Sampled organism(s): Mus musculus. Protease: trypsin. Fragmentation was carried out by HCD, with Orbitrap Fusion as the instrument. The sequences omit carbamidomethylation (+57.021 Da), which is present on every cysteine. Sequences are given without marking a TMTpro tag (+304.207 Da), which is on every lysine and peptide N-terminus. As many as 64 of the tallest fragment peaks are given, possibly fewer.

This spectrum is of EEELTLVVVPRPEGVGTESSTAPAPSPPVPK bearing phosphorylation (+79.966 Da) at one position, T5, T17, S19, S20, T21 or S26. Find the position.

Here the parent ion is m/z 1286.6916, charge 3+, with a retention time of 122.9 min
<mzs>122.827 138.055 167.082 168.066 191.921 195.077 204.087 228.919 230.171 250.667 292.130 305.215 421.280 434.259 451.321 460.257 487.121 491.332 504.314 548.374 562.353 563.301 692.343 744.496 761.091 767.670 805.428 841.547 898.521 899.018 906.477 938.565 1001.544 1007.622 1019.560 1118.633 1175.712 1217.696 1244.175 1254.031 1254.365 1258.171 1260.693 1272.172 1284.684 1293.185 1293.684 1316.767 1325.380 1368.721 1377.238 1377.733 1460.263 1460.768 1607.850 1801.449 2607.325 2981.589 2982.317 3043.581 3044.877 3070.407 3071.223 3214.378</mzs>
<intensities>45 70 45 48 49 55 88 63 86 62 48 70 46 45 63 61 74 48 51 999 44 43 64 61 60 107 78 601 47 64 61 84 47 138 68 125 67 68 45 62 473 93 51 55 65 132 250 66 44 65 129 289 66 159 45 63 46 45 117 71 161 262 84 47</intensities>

EEELTLVVVPRPEGVGTESSTAPAPS(ph)PPVPK, with S26 as the site. There is a fit between b22(2+) at 1293.185 and b24(2+) at 1377.238 and S26, and none between b22(2+) at 1293.185 and b24(2+) at 1377.238 and T21. With the modification on S26 there is a fit to b22(2+) at 1293.185 and b24(2+) at 1377.238; with it on S20 there is not. The assignment to S26 agrees with b22(2+) at 1293.185 and b24(2+) at 1377.238, while the assignment to S19 does not.

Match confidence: 99%
Fragment assignments: 305.215 -> whole tag, 421.280 -> y5(2+), 434.259 -> b1, 451.321 -> y1, 504.314 -> y7-H3PO4(2+), 548.374 -> y2, 563.301 -> b2, 692.343 -> b3, 744.496 -> y4, 805.428 -> b4, 841.547 -> y5, 906.477 -> b5, 1001.544 -> b6-H2O, 1007.622 -> y7-H3PO4, 1019.560 -> b6, 1118.633 -> b7, 1175.712 -> y9-H3PO4, 1217.696 -> b8, 1254.031 -> p-H3PO4(3+), 1284.684 -> b22-NH3(2+), 1293.185 -> b22(2+), 1293.684 -> b22(2+)+i, 1316.767 -> b9, 1368.721 -> b24-NH3(2+), 1377.238 -> b24(2+), 1377.733 -> b24(2+)+i, 1460.263 -> b26-H3PO4(2+), 1460.768 -> b26-H3PO4(2+)+i